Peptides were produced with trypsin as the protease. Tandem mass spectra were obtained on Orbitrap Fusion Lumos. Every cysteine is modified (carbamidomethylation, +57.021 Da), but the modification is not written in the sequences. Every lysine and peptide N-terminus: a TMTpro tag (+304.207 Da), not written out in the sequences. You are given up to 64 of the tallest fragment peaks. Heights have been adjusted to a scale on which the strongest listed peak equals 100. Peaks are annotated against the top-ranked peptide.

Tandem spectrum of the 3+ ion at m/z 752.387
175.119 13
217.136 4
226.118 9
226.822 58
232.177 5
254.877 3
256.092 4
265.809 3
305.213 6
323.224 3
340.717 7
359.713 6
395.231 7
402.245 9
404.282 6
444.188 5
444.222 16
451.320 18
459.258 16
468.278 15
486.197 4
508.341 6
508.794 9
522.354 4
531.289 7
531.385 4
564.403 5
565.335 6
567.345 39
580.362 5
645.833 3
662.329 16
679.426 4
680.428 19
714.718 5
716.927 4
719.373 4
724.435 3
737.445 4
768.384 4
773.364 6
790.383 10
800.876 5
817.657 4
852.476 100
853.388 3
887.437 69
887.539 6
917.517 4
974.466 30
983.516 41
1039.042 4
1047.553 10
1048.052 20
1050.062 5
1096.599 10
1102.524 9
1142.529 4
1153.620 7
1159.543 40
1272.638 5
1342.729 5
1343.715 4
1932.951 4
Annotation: 175.119 [y1]; 226.118 [internal PQ]; 305.213 [cleaved tag]; 402.245 [y3]; 444.188 [internal SPQM]; 444.222 [y7(2+)]; 468.278 [b1]; 486.197 [internal PQME]; 531.289 [y4]; 567.345 [b2]; 662.329 [y5]; 680.428 [b3]; 737.445 [b4]; 773.364 [y6-NH3]; 790.383 [y6]; 852.476 [b5]; 887.437 [y7]; 974.466 [y8]; 983.516 [b6]; 1096.599 [b7]; 1102.524 [y9]; 1142.529 [y10-NH3]; 1153.620 [b8]; 1159.543 [y10]; 1272.638 [y11]
Interpretation: YVLGDMLGQSPQMEQVR
Estimated probability: 0.99
Alternatives: none
Modifications: only the fixed ones; Elemental formula: C91[13C]7H160N24[15N]2O30S2; Intensity explained: 64%; Backbone bonds with an ion: 15 of 16; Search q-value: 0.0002; Precursor neutral mass: 2254.139 Da; Residues the ladder does not order: Q15-V16